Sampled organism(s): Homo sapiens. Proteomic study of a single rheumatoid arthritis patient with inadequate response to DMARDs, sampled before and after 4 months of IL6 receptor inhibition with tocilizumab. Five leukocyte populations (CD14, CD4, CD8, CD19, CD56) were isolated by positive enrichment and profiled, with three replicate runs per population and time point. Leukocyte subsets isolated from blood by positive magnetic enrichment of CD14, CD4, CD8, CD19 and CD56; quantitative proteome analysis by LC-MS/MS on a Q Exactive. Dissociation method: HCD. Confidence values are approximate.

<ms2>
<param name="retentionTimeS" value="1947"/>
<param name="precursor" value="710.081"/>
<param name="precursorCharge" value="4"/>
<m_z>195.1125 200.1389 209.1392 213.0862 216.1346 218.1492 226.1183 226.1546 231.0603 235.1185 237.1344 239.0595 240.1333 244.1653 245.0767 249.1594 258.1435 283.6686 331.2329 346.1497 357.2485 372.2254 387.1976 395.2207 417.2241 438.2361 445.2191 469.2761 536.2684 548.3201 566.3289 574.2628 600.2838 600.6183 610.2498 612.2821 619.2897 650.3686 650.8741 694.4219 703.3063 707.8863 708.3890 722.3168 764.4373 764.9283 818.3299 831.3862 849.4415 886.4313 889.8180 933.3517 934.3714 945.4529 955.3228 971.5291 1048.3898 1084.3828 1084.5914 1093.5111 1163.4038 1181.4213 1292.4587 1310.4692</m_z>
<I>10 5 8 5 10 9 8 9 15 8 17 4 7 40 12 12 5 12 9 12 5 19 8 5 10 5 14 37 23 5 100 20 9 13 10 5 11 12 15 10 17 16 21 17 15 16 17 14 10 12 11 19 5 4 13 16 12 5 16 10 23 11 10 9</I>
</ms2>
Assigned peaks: internal-PP at 195.1125; internal-HV-CO at 209.1392; internal-SK at 216.1346; internal-PQ at 226.1183; internal-KP at 226.1546; internal-DD at 231.0603; internal-PH at 235.1185; internal-HV at 237.1344; internal-ED at 245.0767; y2-NH3+ at 258.1435; y5++ at 283.6686; b3-H2O+ at 346.1497; y3+ at 372.2254; b4-H2O+ at 445.2191; y4+ at 469.2761; y5+ at 566.3289; b5-H2O+ at 574.2628; y21++++ at 619.2897; y11++ at 650.3686; y11++ isotope at 650.8741; y6+ at 694.4219; b6-H2O+ at 703.3063; y12++ at 707.8863; y12++ isotope at 708.3890; y13++ at 764.4373; b7-H2O+ at 818.3299; b8-H2O+ at 933.3517; y8+ at 971.5291; b9-H2O+ at 1048.3898; b10-H2O+ at 1163.4038; b10+ at 1181.4213; b11-H2O+ at 1292.4587; b11+ at 1310.4692
Peptide: EPHVEEDDDDELDSKLNYKPPPQK 90%
PTMs: none | Elemental formula: C122H185N31O47 | Monoisotopic mass: 2836.3039 Da | Cleavages seen: 10 of 23 | Protein match: Rho GDP-dissociation inhibitor 2 (ARHGDIB, P52566) | Protein's organism: Homo sapiens | Measured neutral mass: 2836.295 Da | Order not fixed by the main ion series: E1-H3, V4-D10, S14-L16, N17-Y18, P22-K24